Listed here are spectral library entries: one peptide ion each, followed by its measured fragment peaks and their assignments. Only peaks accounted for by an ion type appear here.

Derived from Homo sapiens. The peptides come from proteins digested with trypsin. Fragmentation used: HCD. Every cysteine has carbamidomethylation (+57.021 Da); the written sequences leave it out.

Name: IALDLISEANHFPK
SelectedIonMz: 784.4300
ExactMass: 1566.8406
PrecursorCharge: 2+
msms:
  129.10: 13  # y1-H2O
  157.13: 26  # a2
  185.13: 59  # b2
  201.12: 13  # internal IS
  229.12: 18  # internal LD
  244.17: 32  # y2
  300.16: 31  # internal ALD
  342.20: 33  # internal LDL
  385.25: 12  # a4
  391.24: 21  # y3
  413.24: 94  # b4
  498.33: 17  # a5
  526.32: 38  # b5
  713.37: 17  # y6
  842.41: 15  # y7
  912.42: 18  # y8-NH3
  929.45: 100  # y8
  1042.53: 56  # y9
  1155.62: 12  # y10
  1270.64: 26  # y11
Confidence: 99%

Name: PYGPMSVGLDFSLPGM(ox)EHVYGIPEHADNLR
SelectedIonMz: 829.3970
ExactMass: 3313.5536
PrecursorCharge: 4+
msms:
  233.13: 27  # a2
  235.11: 11  # internal FS
  261.12: 10  # b2
  286.14: 15  # y5-NH3^2
  318.14: 15  # b3
  363.19: 17  # y6^2
  402.25: 23  # y3
  476.24: 34  # y8^2
  517.27: 12  # y4
  546.24: 20  # b5
  568.22: 11  # internal PGM(ox)EH
  588.31: 29  # y5
  633.27: 18  # b6
  650.98: 7  # y17^3
  651.31: 10  # y17^3+i
  667.28: 15  # internal PGM(ox)EHV
  714.32: 15  # b7-H2O
  725.37: 26  # y6
  789.36: 15  # b8
  854.42: 8  # y7
  902.44: 11  # b9
  943.96: 32  # y17-CH4SO^2
  951.47: 100  # y8
  975.96: 53  # y17^2
  1017.47: 38  # b10
  1032.50: 8  # y18^2
  1121.57: 23  # y10
  1233.57: 16  # b12-H2O
  1251.57: 8  # b12
  1284.63: 35  # y11
  1383.70: 10  # y12
Confidence: 99%

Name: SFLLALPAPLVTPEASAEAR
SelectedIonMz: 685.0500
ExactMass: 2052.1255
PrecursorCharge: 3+
msms:
  120.08: 24  # F immonium
  169.10: 6  # internal PA
  175.12: 15  # y1
  183.15: 17  # internal LP-CO
  199.11: 8  # internal TP
  199.18: 5  # internal LL-CO
  201.13: 5  # internal VT
  207.12: 40  # a2
  211.15: 30  # internal LP
  227.11: 8  # internal PE
  227.18: 6  # internal LL
  235.11: 46  # b2
  246.16: 16  # y2
  310.22: 16  # internal PLV
  348.20: 32  # b3
  379.24: 14  # internal LPAP
  415.71: 7  # y8^2
  478.31: 14  # internal PAPLV
  514.31: 7  # b5-H2O
  532.32: 19  # b5
  533.27: 6  # y5
  579.36: 6  # internal PAPLVT
  604.31: 34  # y6
  645.40: 6  # b6
  733.36: 19  # y7
  830.41: 100  # y8
  931.45: 45  # y9
  1030.52: 27  # y10
  1240.67: 16  # y12
Confidence: 90%

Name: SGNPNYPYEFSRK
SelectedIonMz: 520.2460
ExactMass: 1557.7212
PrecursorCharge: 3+
msms:
  102.05: 17  # E immonium
  117.07: 21  # a2
  120.08: 10  # F immonium
  129.10: 35  # y1-H2O
  136.08: 41  # Y immonium
  145.06: 33  # b2
  147.11: 9  # y1
  184.11: 10  # internal NP-CO
  212.10: 79  # internal NP
  259.11: 17  # b3
  375.17: 32  # internal PNY
  390.25: 10  # y3
  434.22: 15  # y10^3
  463.74: 31  # y7^2
  537.31: 31  # y4
  545.28: 10  # y8^2
  616.24: 11  # b6-NH3
  642.30: 15  # y10-NH3^2
  650.82: 44  # y10^2
  666.36: 33  # y5
  829.42: 19  # y6
  909.44: 10  # y7-NH3
  926.47: 100  # y7
  1089.53: 26  # y8
  1203.58: 19  # y9
Confidence: 99%

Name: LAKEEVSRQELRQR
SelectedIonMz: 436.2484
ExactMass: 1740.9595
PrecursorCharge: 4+
msms:
  157.13: 16  # a2
  185.13: 7  # b2
  200.14: 3  # internal AK
  286.69: 30  # y4^2
  390.22: 7  # y12^4
  390.47: 6  # y12^4+i
  391.23: 4  # y9^3
  407.98: 9  # y13^4
  408.23: 10  # y13^4+i
  434.24: 6  # y10^3
  477.26: 24  # y11^3
  519.96: 87  # y12^3
  528.29: 3  # y8-NH3^2
  543.64: 100  # y13^3
  585.81: 3  # b10^2
  642.35: 4  # b11^2
  650.86: 4  # y10^2
  706.87: 10  # y11-NH3^2
  715.38: 10  # y11^2
Confidence: 99%